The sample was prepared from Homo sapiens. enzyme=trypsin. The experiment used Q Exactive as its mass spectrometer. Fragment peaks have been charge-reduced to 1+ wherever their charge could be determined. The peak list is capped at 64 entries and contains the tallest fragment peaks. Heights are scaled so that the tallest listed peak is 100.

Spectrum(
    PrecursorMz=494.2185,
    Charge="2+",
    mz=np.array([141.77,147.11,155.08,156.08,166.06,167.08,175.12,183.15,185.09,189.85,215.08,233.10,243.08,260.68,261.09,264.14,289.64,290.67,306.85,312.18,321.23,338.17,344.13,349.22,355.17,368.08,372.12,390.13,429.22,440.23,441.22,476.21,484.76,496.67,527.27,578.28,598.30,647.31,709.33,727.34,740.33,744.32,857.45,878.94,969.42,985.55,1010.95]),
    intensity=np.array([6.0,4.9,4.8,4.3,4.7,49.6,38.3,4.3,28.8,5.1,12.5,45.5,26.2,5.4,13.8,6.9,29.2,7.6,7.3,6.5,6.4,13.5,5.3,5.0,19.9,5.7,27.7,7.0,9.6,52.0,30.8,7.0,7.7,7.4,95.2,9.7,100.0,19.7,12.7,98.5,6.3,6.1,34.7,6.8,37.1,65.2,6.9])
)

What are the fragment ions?
175.12 [y1+], 233.10 [a2+], 243.08 [b2-H2O+], 261.09 [b2+], 264.14 [y5++], 312.18 [y2+], 355.17 [y7-H2O++], 372.12 [b3-H2O+], 390.13 [b3+], 440.23 [y4+], 527.27 [y5+], 598.30 [y6+], 709.33 [y7-H2O+], 727.34 [y7+]

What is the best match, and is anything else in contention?
EMEASGAHR
Match probability: 0.99

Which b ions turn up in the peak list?
b2 and b3.

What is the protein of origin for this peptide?
Coiled-coil domain-containing protein 174 (CCDC174, Q6PII3), residues 124 to 132.